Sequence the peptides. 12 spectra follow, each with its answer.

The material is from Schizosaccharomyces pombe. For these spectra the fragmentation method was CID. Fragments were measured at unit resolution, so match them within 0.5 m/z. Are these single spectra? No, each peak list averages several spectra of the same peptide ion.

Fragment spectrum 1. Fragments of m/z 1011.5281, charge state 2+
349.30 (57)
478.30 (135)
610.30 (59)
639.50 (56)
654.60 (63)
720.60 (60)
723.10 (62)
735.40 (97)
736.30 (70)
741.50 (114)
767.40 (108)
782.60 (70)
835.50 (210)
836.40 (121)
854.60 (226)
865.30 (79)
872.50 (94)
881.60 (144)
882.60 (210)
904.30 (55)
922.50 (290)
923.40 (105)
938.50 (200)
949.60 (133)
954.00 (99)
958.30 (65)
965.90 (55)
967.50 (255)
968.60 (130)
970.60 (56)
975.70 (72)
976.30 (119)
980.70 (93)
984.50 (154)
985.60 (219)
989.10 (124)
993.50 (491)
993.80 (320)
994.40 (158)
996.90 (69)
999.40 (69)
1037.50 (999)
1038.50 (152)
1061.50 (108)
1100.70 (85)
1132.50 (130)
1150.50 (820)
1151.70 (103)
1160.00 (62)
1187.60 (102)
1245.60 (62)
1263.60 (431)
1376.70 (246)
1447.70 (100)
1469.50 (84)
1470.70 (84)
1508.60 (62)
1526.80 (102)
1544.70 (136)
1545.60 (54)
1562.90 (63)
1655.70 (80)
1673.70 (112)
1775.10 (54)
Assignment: LSSVSTALLIDSDEIETTK, 99%
Order taken from the database: L1-T6, D13-I15, T18-K19
Annotation: 1037.50: y9 | 1150.50: y10 | 1263.60: y11 | 922.50: y8 | 967.50: b10-18 | 1376.70: y12 | 854.60: b9-18 | 985.60: b10 | 835.50: y7 | 1038.50: y9 M+1 | 1544.70: b15 | 478.30: y4 | 968.60: b10-18 M+1 | 1132.50: y10-18 | 836.40: y7 M+1 | 741.50: b8-18 | 923.40: y8 M+1 | 1151.70: y10 M+1 | 1526.80: b15-18 | 1187.60: b12 | 1447.70: y13 | 872.50: b9 | 1100.70: b11 | 1245.60: y11-18 | 349.30: y3 | 904.30: y8-18 | 1775.10: b17 | 1545.60: b15 M+1

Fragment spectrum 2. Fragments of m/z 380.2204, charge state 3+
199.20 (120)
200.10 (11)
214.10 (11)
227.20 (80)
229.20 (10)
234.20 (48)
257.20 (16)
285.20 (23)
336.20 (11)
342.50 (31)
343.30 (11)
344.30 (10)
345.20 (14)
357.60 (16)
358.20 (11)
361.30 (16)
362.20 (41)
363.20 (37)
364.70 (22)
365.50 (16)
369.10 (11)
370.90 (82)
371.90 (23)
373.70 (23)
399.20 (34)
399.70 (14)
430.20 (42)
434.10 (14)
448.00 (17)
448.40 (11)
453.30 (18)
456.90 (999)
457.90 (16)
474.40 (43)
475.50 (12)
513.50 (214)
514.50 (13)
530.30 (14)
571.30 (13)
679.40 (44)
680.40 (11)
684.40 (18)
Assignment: LLDILHAESK, 99%
Order taken from the database: I4-E8, S9-K10
Annotation: 456.90: y8^2 | 513.50: y9^2 | 199.20: a2 | 227.20: b2 | 234.20: y2 | 399.20: y7^2

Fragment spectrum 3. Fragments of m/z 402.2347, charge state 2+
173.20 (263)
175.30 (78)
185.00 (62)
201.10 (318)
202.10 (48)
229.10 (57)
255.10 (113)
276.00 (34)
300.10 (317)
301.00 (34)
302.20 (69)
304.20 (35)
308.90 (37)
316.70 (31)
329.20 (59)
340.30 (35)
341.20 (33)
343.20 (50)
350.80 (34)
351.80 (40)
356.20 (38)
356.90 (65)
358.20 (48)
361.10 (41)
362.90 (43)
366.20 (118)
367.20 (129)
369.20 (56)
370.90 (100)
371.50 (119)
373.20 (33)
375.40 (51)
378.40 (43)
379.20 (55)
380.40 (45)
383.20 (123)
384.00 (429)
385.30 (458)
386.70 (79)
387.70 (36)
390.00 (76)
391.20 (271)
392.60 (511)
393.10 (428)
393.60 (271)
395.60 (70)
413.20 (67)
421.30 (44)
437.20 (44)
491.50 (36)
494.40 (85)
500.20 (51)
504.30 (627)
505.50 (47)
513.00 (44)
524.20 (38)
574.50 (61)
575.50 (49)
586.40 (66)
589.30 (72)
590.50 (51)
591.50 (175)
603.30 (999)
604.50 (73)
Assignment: SLVLSER, 95%
Order taken from the database: S1-L2, E6-R7
Annotation: 603.30: y5 | 504.30: y4 | 393.10: parent-18^2 | 201.10: b2 | 300.10: b3 | 391.20: y3 | 173.20: a2 | 413.20: b4 | 304.20: y2 | 373.20: y3-18

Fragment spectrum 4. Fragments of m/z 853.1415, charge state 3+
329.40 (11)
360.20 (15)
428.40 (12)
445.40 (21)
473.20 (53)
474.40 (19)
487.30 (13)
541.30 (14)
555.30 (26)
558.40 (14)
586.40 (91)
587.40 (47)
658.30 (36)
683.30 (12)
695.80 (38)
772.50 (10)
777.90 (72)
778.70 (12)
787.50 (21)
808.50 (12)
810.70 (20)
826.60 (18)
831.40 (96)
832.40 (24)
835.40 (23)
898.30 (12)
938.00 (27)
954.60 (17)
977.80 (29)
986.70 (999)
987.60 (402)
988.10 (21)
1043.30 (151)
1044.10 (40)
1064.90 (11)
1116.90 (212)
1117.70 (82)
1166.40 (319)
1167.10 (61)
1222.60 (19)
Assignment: IIVFLPTISM(ox)VDFVGGVLENHLK, 90%
Order taken from the database: T7-I8, S9-K23
Annotation: 986.70: y18^2 | 1166.40: y21^2 | 1116.90: y20^2 | 1043.30: y19^2 | 831.40: y15^2 | 586.40: b5 | 777.90: y21^3 | 473.20: b4 | 587.40: b5 M+1 | 695.80: y19^3 | 658.30: y18^3 | 938.00: y17^2 | 835.40: y7-17 | 445.40: a4 | 474.40: b4 M+1

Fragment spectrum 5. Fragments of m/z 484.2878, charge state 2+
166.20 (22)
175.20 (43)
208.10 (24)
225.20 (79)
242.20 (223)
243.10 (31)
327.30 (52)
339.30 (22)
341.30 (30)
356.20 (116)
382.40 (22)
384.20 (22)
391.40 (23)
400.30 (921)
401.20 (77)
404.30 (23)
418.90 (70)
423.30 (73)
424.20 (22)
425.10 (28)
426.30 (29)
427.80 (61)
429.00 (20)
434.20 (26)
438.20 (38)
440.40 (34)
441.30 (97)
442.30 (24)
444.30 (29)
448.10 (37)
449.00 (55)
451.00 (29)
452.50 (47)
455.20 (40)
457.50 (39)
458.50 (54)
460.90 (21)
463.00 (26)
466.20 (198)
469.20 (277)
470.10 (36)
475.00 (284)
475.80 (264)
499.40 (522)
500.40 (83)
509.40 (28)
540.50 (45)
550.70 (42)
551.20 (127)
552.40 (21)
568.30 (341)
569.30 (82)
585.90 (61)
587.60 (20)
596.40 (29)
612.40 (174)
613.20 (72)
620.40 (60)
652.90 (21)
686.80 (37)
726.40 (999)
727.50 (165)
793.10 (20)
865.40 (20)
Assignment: IQNIVPQR, 99%
Order taken from the database: I1-Q2, P6-Q7
Annotation: 726.40: y6 | 400.30: y3 | 499.40: y4 | 568.30: b5 | 469.20: b4 | 242.20: b2 | 612.40: y5 | 727.50: y6 M+1 | 356.20: b3 | 441.30: a4 | 500.40: y4 M+1 | 569.30: b5 M+1 | 225.20: b2-17 | 401.20: y3 M+1 | 175.20: y1 | 470.10: b4 M+1

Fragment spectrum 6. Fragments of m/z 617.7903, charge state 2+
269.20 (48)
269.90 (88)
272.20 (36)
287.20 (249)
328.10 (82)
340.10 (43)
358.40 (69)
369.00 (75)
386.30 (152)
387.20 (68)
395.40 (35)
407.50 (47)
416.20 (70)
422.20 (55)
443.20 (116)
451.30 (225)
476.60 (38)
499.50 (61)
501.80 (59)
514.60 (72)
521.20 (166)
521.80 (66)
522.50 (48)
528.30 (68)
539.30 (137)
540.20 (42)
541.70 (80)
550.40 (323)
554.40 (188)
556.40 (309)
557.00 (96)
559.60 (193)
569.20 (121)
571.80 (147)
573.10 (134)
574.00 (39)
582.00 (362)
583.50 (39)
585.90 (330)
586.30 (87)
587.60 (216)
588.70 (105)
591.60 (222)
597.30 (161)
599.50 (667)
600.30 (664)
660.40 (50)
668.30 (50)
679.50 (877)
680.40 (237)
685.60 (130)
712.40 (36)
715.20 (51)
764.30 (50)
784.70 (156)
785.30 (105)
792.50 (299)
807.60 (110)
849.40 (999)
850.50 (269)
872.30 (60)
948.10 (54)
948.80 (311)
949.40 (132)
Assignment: NGDVGIEVM(ox)ER, 99%
Order taken from the database: N1-D3, M9-R11
Annotation: 849.40: y7 | 679.50: y5 | 550.40: y4 | 948.80: y8 | 556.40: b6 | 792.50: y6 | 850.50: y7 M+1 | 287.20: b3 | 680.40: y5 M+1 | 451.30: y3 | 386.30: b4 | 539.30: b6-17 | 443.20: b5 | 358.40: a4 | 269.20: b3-18 | 540.20: b6-17 M+1

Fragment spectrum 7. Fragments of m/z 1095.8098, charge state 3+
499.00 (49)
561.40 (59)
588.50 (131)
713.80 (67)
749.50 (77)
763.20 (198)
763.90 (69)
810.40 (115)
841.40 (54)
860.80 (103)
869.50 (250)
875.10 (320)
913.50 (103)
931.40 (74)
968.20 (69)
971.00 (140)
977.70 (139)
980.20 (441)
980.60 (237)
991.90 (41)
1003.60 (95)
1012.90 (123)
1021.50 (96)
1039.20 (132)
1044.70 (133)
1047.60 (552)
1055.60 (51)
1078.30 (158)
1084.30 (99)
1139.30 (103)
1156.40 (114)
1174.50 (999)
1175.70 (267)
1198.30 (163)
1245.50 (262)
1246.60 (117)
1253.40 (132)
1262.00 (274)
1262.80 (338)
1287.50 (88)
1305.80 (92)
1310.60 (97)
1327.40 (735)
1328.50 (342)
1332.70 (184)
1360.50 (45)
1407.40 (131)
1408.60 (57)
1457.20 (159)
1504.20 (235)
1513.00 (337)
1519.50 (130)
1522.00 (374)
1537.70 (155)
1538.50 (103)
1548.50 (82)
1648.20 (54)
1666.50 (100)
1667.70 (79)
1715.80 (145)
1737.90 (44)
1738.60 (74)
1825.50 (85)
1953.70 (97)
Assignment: Q(pyro)NDENEKNENEPIEASESAPTNVSDSTEPK, 99%
Order taken from the database: Q1-E6, N8-E9, S16-E17, P20-V23, S26-T27, P29-K30
Annotation: 1174.50: y11 | 1327.40: b11 | 1047.60: b19-18^2 | 980.20: y19^2 | 1522.00: b28^2 | 1328.50: b11 M+1 | 1513.00: b28-18^2 or b28-17^2 | 875.10: y17^2 | 1262.00: b23^2 | 1175.70: y11 M+1 | 1245.50: y12 | 869.50: b15^2 | 763.20: y7 | 1332.70: y13 | 1198.30: b10 | 1457.20: b27^2 | 1537.70: b13 | 971.00: y19-18^2 | 977.70: b17^2 | 1044.70: y20^2 | 1253.40: b23-17^2 or b23-18^2 | 1407.40: b12-17 | 1519.50: b13-18 | 1246.60: y12 M+1 | 810.40: y16^2 | 1156.40: y11-18 | 860.80: b15-17^2 or b15-18^2 | 1538.50: b13 M+1 | 1666.50: b14 | 1084.30: b9 | 1953.70: b17 | 1305.80: b24^2 | 1287.50: y24^2 | 1548.50: y15 | 1667.70: b14 M+1 | 931.40: y18^2 | 968.20: b17-18^2 | 561.40: y5 | 841.40: b7

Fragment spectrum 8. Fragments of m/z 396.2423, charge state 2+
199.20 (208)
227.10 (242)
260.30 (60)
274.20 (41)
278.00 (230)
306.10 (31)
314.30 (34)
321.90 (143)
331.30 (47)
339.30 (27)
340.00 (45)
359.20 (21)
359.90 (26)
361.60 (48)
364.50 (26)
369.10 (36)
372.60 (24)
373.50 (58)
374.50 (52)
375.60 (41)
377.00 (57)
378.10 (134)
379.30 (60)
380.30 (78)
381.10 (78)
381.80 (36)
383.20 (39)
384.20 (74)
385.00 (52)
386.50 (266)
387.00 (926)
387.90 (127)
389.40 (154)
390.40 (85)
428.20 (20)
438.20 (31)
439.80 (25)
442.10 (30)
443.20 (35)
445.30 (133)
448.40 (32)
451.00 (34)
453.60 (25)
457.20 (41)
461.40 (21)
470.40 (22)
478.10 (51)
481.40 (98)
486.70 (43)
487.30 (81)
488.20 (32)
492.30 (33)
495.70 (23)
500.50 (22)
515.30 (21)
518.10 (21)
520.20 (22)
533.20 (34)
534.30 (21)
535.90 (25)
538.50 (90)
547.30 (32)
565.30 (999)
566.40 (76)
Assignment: LLSFGVR, 95%
Order taken from the database: S3-F4, V6-R7
Annotation: 565.30: y5 | 387.00: parent-18^2 | 227.10: b2 | 199.20: a2 | 566.40: y5 M+1 | 331.30: y3 | 274.20: y2

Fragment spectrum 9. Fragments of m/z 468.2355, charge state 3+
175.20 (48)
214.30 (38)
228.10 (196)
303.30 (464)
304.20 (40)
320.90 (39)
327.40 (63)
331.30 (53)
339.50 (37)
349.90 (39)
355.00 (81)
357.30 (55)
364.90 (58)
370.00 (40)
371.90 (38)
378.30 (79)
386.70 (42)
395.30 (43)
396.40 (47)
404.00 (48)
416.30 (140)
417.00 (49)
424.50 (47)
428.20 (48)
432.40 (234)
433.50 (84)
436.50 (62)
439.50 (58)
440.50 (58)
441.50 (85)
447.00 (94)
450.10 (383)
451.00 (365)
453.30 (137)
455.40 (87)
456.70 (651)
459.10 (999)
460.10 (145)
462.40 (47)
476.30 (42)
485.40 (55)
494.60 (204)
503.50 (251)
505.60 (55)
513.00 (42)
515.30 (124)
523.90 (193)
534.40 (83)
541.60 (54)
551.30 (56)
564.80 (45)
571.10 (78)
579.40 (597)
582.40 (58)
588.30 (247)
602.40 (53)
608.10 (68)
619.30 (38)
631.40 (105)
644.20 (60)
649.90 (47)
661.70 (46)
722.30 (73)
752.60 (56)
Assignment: NLEASEQQSLQR, 99%
Order taken from the database: N1-L2, E6-Q7, Q8-S9
Annotation: 579.40: y10-18^2 | 303.30: y2 | 588.30: y10^2 | 494.60: b9^2 | 228.10: b2 | 523.90: y9^2 | 416.30: y3 | 515.30: b5 | 631.40: y5 | 357.30: b3 | 175.20: y1 | 428.20: b4

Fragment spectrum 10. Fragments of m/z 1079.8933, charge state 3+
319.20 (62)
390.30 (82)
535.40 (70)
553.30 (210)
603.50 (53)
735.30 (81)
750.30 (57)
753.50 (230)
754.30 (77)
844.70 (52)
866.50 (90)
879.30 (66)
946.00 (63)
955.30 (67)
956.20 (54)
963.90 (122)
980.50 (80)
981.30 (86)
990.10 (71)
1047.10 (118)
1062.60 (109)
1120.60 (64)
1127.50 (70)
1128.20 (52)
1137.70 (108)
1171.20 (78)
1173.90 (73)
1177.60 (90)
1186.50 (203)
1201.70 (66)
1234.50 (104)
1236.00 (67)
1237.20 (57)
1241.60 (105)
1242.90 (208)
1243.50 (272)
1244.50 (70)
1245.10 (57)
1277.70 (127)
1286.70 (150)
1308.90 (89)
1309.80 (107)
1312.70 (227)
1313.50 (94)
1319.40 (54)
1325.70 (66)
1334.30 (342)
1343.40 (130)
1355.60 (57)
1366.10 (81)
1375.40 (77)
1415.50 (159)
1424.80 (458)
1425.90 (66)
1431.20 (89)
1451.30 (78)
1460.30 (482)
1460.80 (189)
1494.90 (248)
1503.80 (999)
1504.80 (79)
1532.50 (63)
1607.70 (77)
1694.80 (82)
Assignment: M(ox)TQIIFETFNAPAFYVAIQAVLSLYASGR, 99%
Order taken from the database: M1-Q3, E7-T8, P12-A17, I18-V21
Annotation: 1503.80: b27^2 | 1460.30: b26^2 | 1424.80: b25^2 | 1334.30: b24-18^2 | 1243.50: b22^2 | 1494.90: b27-18^2 | 753.50: y7 | 1312.70: b11 | 553.30: y5 | 1186.50: b21^2 | 1286.70: b23^2 | 1343.40: b24^2 | 1277.70: y12 | 963.90: y18^2 | 1047.10: y20-18^2 | 1241.60: b10 | 1313.50: b11 M+1 | 1177.60: b21-18^2 | 866.50: y8 | 1431.20: y26^2 | 981.30: b17^2 | 390.30: y4 | 980.50: b8 | 1171.20: y22-18^2 | 1451.30: b26-18^2 | 990.10: y19-18^2 | 1127.50: b9 | 535.40: y5-18 | 1120.60: y21-18^2 | 1532.50: b28^2 | 319.20: y3 | 750.30: b6 | 603.50: b5 | 1128.20: b20-18^2

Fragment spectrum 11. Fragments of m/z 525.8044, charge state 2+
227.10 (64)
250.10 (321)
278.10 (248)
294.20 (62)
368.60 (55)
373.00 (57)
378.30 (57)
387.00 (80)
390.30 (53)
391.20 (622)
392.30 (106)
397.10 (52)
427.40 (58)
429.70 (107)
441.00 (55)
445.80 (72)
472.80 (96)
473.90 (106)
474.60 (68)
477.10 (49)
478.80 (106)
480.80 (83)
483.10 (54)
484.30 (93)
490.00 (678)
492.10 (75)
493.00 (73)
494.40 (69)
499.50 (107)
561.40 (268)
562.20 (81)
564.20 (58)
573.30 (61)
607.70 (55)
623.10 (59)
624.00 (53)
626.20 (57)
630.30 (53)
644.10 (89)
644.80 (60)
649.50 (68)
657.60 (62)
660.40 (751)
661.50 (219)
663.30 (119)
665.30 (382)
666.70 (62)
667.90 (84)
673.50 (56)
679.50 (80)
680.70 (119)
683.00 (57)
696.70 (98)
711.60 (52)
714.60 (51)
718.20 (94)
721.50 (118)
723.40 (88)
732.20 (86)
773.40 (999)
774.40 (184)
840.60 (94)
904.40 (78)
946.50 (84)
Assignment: NYIVAVMIK, 98%
Order taken from the database: N1-Y2, V4-I8
Annotation: 773.40: y7 | 660.40: y6 | 490.00: y4 or b4 | 391.20: y3 or b3 | 250.10: a2 | 561.40: y5 or b5 | 278.10: b2 | 661.50: y6 M+1 | 904.40: b8

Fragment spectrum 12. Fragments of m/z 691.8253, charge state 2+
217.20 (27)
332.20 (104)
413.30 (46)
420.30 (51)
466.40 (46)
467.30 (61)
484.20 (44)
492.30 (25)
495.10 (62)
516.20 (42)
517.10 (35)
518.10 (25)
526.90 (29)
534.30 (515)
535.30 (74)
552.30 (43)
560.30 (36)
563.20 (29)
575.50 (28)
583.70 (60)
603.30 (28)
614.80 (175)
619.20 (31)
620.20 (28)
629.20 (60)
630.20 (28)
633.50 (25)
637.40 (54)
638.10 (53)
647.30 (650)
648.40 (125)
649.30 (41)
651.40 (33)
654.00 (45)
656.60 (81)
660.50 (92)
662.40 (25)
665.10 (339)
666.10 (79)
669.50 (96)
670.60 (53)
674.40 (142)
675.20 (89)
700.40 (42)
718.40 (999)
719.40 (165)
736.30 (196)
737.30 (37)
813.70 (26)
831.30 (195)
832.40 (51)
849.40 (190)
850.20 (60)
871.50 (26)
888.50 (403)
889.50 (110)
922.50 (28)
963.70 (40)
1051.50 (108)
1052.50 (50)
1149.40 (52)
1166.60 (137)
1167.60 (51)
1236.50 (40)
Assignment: SEDYGLAINDASK, 99%
Order taken from the database: S1-E2, D10-A11
Annotation: 718.40: y7 | 647.30: y6 | 534.30: y5 | 888.50: y9 | 665.10: b6 | 736.30: b7 | 831.30: b8-18 or y8 | 849.40: b8 | 719.40: y7 M+1 | 1166.60: y11 | 648.40: y6 M+1 | 889.50: y9 M+1 | 1051.50: y10 | 332.20: b3 | 666.10: b6 M+1 | 535.30: y5 M+1 | 495.10: b4 | 1149.40: b11 | 420.30: y4 | 1167.60: y11 M+1 | 1052.50: y10 M+1 | 552.30: b5 | 516.20: y5-18 | 700.40: y7-18 | 1236.50: b12 | 737.30: b7 M+1 | 871.50: y9-17